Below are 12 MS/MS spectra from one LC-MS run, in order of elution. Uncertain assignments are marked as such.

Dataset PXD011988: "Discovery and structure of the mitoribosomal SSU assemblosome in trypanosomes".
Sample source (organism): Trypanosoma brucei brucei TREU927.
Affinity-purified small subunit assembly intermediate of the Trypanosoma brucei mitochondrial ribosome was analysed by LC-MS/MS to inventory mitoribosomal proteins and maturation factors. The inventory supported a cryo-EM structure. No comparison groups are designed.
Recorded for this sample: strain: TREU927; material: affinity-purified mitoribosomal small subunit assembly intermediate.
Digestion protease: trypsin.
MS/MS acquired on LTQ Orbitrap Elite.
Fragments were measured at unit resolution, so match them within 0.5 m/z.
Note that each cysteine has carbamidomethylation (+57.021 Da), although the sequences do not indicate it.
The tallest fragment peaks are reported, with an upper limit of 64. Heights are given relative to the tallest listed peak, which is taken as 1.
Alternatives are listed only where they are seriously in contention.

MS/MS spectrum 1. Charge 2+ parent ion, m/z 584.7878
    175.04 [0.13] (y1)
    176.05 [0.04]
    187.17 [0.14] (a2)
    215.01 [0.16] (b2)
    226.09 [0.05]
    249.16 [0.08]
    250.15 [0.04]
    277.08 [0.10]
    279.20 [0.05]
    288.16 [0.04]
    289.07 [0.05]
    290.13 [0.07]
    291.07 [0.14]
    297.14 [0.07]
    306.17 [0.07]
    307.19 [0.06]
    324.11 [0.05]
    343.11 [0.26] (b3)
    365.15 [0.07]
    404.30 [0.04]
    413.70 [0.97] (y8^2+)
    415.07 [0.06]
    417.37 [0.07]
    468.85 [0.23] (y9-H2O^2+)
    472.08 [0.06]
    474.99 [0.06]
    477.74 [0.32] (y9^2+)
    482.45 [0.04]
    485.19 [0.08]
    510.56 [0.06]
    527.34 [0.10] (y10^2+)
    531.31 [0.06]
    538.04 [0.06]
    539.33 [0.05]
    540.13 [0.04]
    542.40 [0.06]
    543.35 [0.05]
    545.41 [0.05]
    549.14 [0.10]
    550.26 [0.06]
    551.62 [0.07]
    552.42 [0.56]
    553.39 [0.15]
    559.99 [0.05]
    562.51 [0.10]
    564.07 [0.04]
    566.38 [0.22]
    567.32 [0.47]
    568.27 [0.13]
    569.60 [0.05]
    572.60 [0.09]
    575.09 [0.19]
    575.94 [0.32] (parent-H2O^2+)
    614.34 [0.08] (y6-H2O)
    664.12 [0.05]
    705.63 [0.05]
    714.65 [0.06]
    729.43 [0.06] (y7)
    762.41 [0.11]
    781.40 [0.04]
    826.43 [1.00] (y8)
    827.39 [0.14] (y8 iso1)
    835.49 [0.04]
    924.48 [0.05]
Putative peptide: DVQPPSQNAGR (highly likely)

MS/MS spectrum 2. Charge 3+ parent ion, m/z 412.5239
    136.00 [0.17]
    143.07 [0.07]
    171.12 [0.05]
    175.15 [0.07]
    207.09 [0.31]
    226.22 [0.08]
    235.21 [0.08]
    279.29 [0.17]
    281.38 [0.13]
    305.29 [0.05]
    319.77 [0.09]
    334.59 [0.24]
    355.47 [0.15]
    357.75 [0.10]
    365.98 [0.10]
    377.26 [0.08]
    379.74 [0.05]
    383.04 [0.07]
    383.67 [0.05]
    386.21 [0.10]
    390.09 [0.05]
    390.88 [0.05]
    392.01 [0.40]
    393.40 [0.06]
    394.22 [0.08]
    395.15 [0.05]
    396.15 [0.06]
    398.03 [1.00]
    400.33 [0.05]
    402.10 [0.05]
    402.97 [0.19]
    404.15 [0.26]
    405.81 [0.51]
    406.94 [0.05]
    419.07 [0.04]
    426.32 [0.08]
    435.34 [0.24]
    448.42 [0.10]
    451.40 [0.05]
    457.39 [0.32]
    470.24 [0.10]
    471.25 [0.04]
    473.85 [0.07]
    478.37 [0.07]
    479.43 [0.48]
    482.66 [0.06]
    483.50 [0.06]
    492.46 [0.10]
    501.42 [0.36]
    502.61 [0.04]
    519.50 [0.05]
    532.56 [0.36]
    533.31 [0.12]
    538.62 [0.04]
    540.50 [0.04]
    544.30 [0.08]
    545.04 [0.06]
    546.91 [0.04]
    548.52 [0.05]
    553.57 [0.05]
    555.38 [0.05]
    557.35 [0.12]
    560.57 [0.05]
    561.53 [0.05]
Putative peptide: unassigned

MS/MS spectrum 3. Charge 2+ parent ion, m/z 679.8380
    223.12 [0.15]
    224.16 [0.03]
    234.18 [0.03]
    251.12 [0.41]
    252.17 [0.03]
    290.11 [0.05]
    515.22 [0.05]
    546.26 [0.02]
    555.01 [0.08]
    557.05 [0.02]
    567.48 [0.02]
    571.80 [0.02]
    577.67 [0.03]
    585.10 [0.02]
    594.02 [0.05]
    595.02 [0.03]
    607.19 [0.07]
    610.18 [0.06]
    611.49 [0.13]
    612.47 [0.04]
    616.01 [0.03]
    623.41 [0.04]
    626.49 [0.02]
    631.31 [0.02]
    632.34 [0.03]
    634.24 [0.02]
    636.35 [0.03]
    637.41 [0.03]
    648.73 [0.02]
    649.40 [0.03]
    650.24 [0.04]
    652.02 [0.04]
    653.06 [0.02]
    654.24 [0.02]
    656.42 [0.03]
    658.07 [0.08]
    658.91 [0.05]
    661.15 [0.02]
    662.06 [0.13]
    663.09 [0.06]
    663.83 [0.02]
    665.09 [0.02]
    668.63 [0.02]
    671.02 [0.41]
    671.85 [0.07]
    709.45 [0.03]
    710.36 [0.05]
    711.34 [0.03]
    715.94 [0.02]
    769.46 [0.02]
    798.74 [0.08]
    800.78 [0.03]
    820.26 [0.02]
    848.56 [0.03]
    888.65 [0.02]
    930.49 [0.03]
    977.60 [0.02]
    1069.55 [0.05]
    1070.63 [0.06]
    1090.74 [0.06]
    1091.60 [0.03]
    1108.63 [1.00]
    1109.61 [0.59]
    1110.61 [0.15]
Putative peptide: no confident match

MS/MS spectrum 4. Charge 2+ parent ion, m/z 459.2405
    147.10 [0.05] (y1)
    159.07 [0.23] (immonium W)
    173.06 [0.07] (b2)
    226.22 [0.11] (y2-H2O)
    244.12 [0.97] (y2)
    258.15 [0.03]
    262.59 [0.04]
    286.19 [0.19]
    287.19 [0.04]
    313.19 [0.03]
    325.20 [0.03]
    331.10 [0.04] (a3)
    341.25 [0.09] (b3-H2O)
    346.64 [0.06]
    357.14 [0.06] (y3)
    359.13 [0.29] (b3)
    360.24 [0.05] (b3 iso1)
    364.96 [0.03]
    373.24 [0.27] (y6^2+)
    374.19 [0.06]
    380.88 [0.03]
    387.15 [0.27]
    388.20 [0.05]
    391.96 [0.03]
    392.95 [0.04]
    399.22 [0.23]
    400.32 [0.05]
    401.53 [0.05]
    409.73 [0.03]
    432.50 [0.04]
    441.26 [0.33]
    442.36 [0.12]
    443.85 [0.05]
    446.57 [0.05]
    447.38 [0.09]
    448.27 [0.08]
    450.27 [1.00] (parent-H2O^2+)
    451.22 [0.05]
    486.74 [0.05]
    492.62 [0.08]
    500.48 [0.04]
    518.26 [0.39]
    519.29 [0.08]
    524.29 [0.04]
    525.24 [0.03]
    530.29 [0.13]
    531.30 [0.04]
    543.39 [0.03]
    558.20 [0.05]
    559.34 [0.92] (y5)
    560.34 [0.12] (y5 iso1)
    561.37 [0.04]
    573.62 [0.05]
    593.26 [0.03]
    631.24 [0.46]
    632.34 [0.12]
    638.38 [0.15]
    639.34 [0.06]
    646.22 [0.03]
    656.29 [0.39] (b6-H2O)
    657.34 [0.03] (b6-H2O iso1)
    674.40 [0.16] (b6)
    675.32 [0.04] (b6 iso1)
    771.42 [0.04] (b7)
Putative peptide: DGWTTIPK (highly likely)

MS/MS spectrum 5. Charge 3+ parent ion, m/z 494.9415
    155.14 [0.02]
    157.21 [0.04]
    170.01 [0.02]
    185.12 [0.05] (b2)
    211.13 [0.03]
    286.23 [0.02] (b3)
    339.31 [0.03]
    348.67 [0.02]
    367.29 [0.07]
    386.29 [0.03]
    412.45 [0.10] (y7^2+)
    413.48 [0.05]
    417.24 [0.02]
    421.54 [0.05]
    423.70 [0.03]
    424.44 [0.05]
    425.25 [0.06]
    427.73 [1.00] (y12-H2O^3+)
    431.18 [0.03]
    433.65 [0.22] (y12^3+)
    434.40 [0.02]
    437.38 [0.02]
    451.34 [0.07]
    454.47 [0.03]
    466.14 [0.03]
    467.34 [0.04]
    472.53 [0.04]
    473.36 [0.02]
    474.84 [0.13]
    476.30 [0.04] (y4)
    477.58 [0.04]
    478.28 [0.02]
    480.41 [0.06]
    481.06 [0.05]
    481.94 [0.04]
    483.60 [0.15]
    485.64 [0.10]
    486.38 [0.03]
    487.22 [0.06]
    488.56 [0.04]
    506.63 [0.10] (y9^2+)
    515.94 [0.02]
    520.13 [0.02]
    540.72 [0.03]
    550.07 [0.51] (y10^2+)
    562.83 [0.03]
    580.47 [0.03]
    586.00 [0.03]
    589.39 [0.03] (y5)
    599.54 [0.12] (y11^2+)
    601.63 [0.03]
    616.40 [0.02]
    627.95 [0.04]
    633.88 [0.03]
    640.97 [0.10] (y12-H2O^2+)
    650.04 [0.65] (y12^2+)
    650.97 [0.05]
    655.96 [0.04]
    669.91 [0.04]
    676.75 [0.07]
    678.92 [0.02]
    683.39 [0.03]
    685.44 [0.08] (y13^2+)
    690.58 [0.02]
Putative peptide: LATVSGMPHLLSTR (highly likely)

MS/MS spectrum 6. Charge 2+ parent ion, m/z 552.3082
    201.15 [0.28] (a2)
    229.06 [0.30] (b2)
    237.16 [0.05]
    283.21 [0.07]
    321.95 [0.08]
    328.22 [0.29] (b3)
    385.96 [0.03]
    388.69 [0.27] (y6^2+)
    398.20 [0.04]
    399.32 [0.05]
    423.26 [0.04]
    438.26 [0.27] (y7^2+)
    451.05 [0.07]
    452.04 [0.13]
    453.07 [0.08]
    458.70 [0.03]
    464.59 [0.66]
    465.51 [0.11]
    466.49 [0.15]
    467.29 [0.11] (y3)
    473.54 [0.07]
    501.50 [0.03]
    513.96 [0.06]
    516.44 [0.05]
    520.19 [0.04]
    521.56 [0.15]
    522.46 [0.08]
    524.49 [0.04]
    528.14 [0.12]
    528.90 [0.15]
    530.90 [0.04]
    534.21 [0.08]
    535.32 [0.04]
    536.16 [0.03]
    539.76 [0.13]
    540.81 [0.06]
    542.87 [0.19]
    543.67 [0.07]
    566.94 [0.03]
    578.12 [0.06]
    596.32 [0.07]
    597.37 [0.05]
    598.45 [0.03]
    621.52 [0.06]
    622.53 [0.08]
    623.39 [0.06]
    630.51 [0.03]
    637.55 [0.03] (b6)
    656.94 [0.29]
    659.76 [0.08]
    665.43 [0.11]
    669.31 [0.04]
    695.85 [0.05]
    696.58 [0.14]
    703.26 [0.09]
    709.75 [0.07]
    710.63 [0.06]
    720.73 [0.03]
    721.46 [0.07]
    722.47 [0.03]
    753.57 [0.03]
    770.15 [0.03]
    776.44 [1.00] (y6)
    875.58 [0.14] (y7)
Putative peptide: DIVPVIEYR (less likely)

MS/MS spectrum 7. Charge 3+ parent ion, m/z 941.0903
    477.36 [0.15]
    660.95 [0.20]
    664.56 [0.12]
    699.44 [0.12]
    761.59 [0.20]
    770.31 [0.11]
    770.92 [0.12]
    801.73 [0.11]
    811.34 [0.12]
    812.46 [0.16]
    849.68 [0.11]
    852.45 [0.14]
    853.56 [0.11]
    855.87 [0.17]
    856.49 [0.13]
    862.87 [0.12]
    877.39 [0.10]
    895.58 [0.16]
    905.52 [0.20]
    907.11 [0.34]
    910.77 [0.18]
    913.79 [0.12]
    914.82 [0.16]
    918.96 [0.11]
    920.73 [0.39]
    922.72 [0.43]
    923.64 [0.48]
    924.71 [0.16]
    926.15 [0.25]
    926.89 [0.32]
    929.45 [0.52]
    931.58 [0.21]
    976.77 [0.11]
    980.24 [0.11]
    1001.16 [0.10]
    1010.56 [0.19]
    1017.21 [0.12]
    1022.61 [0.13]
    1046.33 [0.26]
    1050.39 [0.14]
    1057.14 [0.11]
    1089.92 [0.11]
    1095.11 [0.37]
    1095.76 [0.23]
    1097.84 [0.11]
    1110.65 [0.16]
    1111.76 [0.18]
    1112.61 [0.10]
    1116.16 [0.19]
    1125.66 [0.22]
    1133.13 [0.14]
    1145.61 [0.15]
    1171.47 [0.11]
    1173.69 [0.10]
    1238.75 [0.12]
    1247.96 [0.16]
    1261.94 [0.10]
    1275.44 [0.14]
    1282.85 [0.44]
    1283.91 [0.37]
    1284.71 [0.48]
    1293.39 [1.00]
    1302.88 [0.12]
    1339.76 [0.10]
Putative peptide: none found

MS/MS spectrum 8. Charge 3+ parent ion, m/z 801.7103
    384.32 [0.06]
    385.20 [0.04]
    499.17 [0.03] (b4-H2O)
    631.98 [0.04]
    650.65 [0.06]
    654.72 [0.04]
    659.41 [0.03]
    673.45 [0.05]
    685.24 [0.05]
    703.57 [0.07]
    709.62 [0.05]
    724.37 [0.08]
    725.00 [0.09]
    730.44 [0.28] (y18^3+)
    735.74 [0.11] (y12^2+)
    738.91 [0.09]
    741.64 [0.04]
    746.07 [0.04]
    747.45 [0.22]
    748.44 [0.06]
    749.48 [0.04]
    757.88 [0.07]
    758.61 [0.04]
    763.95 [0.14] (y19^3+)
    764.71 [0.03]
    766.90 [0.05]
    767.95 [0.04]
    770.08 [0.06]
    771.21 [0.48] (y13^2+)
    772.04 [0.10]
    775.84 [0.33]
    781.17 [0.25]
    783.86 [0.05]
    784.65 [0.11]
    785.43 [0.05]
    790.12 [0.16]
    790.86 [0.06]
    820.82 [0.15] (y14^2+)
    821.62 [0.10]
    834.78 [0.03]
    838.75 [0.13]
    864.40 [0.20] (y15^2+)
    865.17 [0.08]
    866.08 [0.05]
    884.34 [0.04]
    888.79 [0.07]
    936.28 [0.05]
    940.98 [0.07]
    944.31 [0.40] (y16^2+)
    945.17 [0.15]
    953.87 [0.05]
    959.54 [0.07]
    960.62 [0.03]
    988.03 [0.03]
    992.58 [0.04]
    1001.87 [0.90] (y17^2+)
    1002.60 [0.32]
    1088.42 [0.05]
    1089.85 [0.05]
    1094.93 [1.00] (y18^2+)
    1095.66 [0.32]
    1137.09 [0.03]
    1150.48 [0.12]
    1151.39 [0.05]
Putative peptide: NTWDCSVATTNLFQDATFRR (highly likely)

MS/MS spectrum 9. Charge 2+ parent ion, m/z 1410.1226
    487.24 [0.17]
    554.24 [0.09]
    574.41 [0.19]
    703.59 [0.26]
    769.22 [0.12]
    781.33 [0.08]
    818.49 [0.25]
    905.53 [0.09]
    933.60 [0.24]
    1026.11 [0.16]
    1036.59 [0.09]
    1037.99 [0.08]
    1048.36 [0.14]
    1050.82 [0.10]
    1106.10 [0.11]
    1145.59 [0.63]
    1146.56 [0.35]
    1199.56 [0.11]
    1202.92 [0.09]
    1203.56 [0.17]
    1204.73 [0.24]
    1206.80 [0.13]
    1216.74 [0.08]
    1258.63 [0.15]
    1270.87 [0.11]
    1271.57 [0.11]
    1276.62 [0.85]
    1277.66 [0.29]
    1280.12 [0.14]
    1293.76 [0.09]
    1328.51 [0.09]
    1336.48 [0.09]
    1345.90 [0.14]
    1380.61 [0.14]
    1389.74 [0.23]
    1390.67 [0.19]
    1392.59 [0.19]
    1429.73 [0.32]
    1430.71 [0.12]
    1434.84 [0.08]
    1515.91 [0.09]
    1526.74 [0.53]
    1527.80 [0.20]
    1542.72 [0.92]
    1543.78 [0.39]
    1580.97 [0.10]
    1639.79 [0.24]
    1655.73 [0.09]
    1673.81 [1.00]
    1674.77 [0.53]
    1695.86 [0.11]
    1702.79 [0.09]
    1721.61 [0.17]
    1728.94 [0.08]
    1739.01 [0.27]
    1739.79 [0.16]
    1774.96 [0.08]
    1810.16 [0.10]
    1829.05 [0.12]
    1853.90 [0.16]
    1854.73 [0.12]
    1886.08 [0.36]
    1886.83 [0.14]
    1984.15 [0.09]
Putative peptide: no peptide assigned

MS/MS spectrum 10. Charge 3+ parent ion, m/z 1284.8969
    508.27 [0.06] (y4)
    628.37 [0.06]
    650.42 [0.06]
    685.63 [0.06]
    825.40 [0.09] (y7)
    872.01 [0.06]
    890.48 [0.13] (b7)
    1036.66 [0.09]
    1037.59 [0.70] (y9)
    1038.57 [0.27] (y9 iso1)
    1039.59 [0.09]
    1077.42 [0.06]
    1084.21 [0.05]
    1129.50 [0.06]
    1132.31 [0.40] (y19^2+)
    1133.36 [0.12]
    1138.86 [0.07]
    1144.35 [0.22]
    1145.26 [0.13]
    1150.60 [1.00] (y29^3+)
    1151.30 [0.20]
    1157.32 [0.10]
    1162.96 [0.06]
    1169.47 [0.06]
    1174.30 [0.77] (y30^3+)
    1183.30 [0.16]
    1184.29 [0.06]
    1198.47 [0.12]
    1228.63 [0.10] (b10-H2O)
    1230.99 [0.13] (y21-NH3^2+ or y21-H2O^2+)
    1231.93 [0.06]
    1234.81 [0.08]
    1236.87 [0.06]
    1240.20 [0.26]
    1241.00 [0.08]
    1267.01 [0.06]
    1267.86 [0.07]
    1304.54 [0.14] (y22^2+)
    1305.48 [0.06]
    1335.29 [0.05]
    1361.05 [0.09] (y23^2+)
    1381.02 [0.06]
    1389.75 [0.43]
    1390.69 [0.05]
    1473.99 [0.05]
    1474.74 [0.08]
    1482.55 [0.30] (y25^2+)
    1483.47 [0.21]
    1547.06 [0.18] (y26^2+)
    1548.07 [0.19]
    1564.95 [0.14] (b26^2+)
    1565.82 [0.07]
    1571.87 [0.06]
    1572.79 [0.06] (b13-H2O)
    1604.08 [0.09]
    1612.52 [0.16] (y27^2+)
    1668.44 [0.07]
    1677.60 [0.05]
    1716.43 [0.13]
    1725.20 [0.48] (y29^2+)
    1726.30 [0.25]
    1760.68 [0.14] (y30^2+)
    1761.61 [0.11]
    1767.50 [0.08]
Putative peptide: FWAPQMEWGIENTPSQEQYQEHVPDTTDADFR (highly likely)

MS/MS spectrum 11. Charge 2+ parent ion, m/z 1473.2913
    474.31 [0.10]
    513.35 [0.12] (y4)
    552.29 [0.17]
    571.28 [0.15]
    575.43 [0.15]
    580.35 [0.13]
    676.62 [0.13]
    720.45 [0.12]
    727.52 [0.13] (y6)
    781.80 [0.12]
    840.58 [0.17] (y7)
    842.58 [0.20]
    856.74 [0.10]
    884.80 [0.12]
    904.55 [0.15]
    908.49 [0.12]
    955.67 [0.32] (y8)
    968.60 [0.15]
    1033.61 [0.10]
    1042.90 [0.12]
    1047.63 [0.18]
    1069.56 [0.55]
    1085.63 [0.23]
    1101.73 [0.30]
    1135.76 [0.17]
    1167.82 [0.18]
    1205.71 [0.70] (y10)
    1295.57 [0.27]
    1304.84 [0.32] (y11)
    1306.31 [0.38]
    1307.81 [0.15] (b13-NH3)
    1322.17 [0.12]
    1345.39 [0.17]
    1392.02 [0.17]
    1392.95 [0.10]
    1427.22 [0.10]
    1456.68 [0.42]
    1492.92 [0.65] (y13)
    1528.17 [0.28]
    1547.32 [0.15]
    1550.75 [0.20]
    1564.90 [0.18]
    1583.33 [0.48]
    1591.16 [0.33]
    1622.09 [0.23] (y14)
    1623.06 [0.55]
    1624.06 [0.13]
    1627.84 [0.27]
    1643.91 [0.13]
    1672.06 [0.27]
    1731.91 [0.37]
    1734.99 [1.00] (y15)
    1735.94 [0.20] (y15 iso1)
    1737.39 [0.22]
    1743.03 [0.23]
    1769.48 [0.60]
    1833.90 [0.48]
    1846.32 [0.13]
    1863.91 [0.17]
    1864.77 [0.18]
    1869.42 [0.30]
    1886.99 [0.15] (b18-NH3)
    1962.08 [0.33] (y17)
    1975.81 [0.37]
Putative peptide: GSLSAAQQQLVQLETSVYSDILTPLQR (highly likely)

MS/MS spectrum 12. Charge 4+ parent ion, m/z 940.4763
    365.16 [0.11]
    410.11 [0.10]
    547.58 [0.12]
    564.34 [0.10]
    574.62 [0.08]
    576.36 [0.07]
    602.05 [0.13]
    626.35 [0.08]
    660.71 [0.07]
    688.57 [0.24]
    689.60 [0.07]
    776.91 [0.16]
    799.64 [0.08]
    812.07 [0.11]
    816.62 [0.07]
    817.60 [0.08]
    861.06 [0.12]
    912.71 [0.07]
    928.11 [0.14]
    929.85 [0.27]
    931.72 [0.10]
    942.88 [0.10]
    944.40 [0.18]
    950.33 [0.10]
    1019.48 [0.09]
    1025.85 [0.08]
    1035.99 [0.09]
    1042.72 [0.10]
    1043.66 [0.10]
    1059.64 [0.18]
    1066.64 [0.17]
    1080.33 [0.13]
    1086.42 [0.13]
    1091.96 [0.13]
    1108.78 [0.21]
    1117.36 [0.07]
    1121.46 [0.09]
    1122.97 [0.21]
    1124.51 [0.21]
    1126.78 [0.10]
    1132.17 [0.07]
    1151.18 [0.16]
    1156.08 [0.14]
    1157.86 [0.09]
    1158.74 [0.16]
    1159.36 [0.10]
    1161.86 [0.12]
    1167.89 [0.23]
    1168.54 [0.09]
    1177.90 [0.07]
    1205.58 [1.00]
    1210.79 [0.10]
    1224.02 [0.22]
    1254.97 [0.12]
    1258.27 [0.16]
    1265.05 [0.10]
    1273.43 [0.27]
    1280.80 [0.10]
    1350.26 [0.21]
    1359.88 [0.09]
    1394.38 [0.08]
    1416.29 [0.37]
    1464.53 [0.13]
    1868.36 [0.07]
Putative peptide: unidentified